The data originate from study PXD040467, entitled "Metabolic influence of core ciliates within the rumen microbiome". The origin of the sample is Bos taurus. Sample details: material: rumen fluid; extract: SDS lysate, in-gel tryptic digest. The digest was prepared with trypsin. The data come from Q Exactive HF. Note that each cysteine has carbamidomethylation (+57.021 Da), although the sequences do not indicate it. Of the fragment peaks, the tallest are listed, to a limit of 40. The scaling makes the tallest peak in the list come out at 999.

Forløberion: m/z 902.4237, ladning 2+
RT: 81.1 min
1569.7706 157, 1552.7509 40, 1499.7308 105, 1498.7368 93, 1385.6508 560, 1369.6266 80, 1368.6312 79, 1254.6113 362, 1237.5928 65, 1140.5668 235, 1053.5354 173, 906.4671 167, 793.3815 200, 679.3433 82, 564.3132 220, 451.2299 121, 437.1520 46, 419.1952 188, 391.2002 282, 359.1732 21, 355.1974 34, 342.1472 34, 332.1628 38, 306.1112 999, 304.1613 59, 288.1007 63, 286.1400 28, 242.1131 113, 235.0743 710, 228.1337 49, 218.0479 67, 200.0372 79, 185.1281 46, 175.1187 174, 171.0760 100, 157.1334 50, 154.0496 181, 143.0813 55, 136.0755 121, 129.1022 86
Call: no peptide assigned
Precursor neutral mass: 1802.833 Da